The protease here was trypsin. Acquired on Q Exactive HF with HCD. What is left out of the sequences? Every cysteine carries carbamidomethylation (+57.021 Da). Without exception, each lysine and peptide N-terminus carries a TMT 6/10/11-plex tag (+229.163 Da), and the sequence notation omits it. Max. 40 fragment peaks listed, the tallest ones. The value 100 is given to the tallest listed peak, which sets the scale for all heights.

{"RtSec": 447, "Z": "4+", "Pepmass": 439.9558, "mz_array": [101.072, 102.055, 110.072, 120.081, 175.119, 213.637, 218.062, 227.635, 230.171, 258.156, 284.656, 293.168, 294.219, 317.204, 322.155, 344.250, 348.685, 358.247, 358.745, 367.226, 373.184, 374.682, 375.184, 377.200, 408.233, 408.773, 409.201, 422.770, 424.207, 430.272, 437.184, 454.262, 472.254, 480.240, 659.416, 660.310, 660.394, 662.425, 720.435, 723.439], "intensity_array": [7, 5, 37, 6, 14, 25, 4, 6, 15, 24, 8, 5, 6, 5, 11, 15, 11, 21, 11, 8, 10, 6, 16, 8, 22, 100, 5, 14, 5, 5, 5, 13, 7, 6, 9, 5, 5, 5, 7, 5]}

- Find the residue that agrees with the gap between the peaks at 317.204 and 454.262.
  The step is 137.058; histidine (H) has residue mass 137.059 and matches it.

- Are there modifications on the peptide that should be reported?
  Modified: yes (oxidation on M11).

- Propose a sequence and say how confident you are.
  SHNQMQEHVDM[Oxidation]R (confidence 0.98)

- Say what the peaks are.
  101.072 immonium Q, 102.055 immonium E, 110.072 immonium H, 175.119 y(1), 227.635 b(2)++, 230.171 cleaved tag, 258.156 y(2)-CH4SO, 284.656 b(3)++, 317.204 b(1), 322.155 y(2), 348.685 b(4)++, 373.184 y(3)-CH4SO, 437.184 y(3), 454.262 b(2), 472.254 y(4)-CH4SO

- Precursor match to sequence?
  The m/z should be 439.9569 in theory, so the error is -2.4 ppm.

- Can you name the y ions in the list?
  y1, y2 and y3.